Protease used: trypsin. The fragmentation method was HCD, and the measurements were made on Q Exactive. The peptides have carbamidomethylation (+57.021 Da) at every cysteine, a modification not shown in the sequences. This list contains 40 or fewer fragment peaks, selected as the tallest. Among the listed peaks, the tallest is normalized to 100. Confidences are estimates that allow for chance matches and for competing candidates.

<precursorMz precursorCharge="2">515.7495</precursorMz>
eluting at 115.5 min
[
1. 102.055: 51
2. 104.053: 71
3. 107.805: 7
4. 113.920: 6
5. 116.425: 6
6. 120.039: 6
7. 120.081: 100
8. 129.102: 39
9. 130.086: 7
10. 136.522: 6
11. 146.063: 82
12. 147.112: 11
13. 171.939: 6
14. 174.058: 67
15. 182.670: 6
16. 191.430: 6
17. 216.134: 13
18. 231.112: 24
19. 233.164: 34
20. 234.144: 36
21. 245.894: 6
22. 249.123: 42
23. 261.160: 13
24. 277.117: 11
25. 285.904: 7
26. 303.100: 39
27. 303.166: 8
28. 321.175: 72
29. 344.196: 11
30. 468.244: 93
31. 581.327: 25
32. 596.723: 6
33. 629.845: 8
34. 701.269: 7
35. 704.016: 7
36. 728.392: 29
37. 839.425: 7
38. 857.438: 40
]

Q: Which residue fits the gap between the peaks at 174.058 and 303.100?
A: A residue mass of 129.043, that of glutamate (E), matches the observed gap of 129.042.

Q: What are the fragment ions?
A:
imm(E)	102.055
imm(M)	104.053
imm(F)	120.081
y1-H2O	129.102
y1-NH3	130.086
a1	146.063
y1	147.112
b1	174.058
y2-H2O	216.134
FI-CO internal	233.164
y2	234.144
EF-CO internal	249.123
FI internal	261.160
EF internal	277.117
b2	303.100
y3-H2O	303.166
y3	321.175
y4	468.244
y5	581.327
y6	728.392
y7-H2O	839.425
y7	857.438

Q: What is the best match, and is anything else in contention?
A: [Acetyl]-MEFIFSSK (0.99)

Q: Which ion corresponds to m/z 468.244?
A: The signal at m/z 468.244 corresponds to y4, namely the last 4 residues (FSSK), charge 1+.

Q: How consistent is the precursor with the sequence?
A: The mass error is +0.3 ppm, as the calculated m/z is 515.7493.

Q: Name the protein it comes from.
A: Elongation of very long chain fatty acids protein (bma-elo-5, A0A0H5S4J8), residues 7 to 14.

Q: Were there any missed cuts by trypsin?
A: None present.